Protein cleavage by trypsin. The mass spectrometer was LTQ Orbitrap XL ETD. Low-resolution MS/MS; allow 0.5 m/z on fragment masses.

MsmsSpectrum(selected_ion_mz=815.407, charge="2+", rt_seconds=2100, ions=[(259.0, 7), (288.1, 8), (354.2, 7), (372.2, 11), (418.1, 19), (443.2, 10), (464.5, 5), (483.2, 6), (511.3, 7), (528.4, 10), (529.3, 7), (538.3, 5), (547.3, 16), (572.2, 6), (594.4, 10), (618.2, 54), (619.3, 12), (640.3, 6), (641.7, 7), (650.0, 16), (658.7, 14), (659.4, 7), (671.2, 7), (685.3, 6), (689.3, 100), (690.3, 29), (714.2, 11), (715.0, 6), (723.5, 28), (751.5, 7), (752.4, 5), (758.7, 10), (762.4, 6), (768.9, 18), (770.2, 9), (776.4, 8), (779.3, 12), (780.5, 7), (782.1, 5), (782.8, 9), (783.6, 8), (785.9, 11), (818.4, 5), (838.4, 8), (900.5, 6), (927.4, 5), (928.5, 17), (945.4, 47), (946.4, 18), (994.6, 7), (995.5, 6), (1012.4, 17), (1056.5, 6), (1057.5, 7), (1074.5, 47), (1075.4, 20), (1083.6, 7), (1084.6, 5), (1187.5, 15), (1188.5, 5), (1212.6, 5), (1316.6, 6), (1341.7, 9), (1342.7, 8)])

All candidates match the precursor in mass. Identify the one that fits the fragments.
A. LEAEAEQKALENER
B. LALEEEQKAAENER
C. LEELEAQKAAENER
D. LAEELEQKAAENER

Candidate D. Match counts for b and y ions: 10 for A, 12 for B, 11 for C and 17 for D.

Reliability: 99%
What each peak is: 418.1 -> y3+; 443.2 -> b4+; 538.3 -> b5-H2O+; 547.3 -> y4+; 594.4 -> y10++; 618.2 -> y5+; 619.3 -> y5+ M+1; 650.0 -> y11-H2O++; 658.7 -> y11++; 671.2 -> y6-H2O+; 685.3 -> b6+; 689.3 -> y6+; 690.3 -> y6+ M+1; 723.5 -> y12++; 758.7 -> y13++; 927.4 -> y8-H2O+; 928.5 -> y8-NH3+; 945.4 -> y8+; 946.4 -> y8+ M+1; 994.6 -> b9-H2O+; 1012.4 -> b9+; 1056.5 -> y9-H2O+; 1057.5 -> y9-NH3+; 1074.5 -> y9+; 1075.4 -> y9+ M+1; 1083.6 -> b10+; 1084.6 -> b10+ M+1; 1187.5 -> y10+; 1188.5 -> y10+ M+1; 1212.6 -> b11+; 1316.6 -> y11+